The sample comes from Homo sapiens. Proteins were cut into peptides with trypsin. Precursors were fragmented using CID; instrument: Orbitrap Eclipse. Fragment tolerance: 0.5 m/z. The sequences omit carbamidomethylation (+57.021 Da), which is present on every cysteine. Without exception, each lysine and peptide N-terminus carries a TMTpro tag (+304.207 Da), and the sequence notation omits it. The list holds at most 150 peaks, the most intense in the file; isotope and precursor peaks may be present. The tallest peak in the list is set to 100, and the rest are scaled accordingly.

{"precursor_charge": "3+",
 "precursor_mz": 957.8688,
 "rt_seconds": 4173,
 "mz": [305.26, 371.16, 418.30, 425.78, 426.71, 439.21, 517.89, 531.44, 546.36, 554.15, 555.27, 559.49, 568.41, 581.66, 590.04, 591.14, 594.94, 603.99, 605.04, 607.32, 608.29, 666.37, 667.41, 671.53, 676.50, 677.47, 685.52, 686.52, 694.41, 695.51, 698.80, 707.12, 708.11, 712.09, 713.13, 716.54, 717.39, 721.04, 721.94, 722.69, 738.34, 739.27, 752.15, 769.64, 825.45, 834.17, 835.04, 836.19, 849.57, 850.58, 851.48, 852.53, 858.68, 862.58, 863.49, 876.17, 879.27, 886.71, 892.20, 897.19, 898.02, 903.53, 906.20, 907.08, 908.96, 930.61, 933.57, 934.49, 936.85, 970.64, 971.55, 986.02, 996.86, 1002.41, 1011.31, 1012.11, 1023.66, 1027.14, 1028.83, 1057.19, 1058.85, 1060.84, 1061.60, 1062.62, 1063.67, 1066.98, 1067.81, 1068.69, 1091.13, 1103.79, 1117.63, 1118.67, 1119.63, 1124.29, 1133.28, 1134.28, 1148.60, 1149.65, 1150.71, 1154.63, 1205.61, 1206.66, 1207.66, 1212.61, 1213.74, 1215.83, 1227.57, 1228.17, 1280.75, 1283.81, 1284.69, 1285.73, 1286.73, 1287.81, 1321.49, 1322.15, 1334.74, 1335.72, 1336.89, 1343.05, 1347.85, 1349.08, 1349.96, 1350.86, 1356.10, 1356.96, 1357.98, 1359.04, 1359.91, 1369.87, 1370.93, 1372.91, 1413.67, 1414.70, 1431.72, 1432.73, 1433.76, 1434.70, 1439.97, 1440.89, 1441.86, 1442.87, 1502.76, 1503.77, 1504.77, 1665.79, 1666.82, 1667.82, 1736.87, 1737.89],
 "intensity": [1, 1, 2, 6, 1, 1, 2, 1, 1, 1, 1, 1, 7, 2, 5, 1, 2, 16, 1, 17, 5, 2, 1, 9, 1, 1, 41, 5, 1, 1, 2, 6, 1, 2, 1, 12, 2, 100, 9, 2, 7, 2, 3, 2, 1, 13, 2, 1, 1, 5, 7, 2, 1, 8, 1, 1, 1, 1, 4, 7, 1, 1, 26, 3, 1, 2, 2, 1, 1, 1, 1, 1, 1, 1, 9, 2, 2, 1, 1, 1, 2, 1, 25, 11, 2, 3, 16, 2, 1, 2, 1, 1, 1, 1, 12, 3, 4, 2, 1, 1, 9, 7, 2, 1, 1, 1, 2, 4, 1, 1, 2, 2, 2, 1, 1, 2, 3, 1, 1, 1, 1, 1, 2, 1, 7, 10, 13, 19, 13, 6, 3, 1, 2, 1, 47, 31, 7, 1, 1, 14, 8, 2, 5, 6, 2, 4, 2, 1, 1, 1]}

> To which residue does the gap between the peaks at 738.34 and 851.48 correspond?
The spacing comes out at 113.14. That corresponds to leucine or isoleucine (L/I), residue mass 113.08.

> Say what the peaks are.
607.32 (y5), 738.34 (y6 +M), 851.48 (y7 +L), 1061.60 (y9 +PI), 1148.60 (y10 +S), 1205.61 (y11 +G), 1334.74 (y12 +E), 1431.72 (y13 +P), 716.54 (y13++), 1502.76 (y14 +A), 752.15 (y14++), 1665.79 (y15 +Y), 1227.57 (y20++), 418.30 (b1 +L), 850.58 (b2 +K), 425.78 (b2++), 568.41 (b5++ +PST), 603.99 (b6++ +A), 1369.87 (b7 +Y), 685.52 (b7++), 1440.89 (b8 +A), 721.04 (b8++), 834.17 (b10++ +PE), 862.58 (b11++ +G), 906.20 (b12++ +S), 1011.31 (b14++ +PI), 1067.81 (b15++ +L), 1133.28 (b16++ +M), 897.19 (b12-H2O++), 608.29 (y5 13C), 739.27 (y6 13C), 852.53 (y7 13C), 1062.62 (y9 13C), 1149.65 (y10 13C), 1335.72 (y12 13C), 1370.93 (b7 13C), 1432.73 (y13 13C), 1441.86 (b8 13C), 1503.77 (y14 13C)

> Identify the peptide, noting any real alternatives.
{"LKPSTAYAPEGSPILMPAYTR": "very high, 99%"}